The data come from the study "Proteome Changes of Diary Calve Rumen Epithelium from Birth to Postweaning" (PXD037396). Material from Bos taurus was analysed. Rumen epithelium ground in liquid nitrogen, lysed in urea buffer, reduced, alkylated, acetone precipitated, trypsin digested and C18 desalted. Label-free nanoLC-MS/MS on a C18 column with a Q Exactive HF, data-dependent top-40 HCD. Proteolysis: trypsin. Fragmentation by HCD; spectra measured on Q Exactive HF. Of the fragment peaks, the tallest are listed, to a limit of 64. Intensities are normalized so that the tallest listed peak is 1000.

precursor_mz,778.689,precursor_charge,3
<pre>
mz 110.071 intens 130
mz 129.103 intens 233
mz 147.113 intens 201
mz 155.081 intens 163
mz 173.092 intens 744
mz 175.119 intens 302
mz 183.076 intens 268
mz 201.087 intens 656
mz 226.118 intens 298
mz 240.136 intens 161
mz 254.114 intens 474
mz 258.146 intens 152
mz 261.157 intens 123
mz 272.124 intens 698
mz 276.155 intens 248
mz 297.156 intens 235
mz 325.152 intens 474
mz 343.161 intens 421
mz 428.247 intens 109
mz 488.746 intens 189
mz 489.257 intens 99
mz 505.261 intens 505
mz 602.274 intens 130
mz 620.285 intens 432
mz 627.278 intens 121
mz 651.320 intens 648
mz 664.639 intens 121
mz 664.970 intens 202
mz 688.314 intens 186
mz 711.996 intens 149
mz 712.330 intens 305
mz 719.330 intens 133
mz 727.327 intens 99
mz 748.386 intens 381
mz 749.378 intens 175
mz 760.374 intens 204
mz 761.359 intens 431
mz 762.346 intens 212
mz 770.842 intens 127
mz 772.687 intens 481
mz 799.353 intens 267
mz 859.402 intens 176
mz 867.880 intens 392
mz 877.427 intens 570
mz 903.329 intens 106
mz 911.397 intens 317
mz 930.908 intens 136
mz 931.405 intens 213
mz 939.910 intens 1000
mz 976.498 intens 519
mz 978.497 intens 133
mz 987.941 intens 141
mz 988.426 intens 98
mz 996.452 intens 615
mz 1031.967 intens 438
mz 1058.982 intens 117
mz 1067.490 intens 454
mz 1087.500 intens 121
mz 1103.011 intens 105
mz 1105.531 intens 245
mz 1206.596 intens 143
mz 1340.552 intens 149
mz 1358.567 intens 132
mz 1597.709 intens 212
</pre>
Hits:
- EAAALGSHGSC[+57.0215]STEVEKDTQEK - high
Bonds covered: 19 of 21
Taxon: Bos taurus
Precursor neutral mass: 2333.045 Da
Order not shown by the fragments: C11-S12, T19-Q20
Fragment assignments: y17²⁺ (939.910), a2 (173.092), b3 (272.124), b2 (201.087), y18²⁺ (996.452), y7 (877.427), y8 (976.498), y4 (505.261), prec-H2O³⁺ (772.687), b3-H2O (254.114), b4-H2O (325.152), y20²⁺ (1067.490), y19²⁺ (1031.967), y5 (620.285), b4 (343.161), y15²⁺ (867.880), y6 (748.386), y16²⁺ (911.397), y20³⁺ isotope (712.330), b2-H2O (183.076), y14²⁺ (799.353), y2 (276.155), y9 (1105.531), y1-H2O (129.103), y17-NH3²⁺ (931.405), y14 (1597.709), y1 (147.113), y8²⁺ (488.746), y19³⁺ (688.314), y7-H2O (859.402), y2-H2O (258.146), b14-H2O (1340.552), y20³⁺ (711.996), y10 (1206.596), y18-NH3²⁺ (987.941), y17-H2O²⁺ (930.908), b14 (1358.567), y5-H2O (602.274), imm H (110.071), y13²⁺ (770.842), y20-NH3²⁺ (1058.982), y21²⁺ (1103.011), y12²⁺ (727.327)